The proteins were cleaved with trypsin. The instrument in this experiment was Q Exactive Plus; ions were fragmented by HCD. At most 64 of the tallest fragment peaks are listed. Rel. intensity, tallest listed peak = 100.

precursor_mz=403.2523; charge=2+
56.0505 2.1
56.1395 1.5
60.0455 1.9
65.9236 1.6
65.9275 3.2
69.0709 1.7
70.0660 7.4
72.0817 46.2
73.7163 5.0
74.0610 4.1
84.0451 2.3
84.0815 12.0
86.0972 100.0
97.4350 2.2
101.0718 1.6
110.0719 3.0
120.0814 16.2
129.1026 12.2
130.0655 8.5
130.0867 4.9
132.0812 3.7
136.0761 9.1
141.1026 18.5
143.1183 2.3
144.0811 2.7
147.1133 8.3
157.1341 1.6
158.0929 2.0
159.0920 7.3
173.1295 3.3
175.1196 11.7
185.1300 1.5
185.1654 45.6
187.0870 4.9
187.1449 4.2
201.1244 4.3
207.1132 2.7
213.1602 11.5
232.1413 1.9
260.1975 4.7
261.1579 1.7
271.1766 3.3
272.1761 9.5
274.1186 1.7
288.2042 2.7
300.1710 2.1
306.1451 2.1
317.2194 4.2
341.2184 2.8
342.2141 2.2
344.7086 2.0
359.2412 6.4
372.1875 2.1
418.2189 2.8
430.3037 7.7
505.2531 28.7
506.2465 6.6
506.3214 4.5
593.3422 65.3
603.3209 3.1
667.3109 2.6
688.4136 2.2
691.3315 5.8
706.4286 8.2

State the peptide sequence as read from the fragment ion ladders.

The precursor appears at m/z 403.2523 with charge 2+; its neutral mass is 804.490 Da.

The y ladder begins at 19.018 (water plus a proton) and is read from the C-terminus:
y1 175.1196: +156.1018 = R
y2 288.2042: +113.0846 = L/I
y3 359.2412: +71.0370 = A
y5 593.3422: +234.1010 = a gap that may be A + Y, or F + S, or H + P (this step gives no order)
y6 706.4286: +113.0864 = L/I
Remaining mass between the last y ion and MH+: 99.07 = V

So far the sequence reads VL{234.1010}ALR, with masses in place of the unread parts. Mass does not tell L from I, so L stands for either.

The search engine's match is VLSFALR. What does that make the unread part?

The gap of 234.1010 is SF, calculated 234.100.
Its calculated mass is 804.486 Da, and the precursor gives 804.490.

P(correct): 90%
Annotation: 60.0455 is immonium S, 72.0817 is immonium V, 86.0972 is immonium L/I, 120.0814 is immonium F, 157.1341 is int AL-CO, 158.0929 is y1-NH3+, 173.1295 is int LS-CO, 175.1196 is y1+, 185.1300 is int AL, 185.1654 is a2+, 201.1244 is int LS, 213.1602 is b2+, 271.1766 is y2-NH3+, 288.2042 is y2+, 306.1451 is int SFA, 342.2141 is y3-NH3+, 344.7086 is y6-H2O++, 359.2412 is y3+, 593.3422 is y5+, 688.4136 is y6-H2O+, 706.4286 is y6+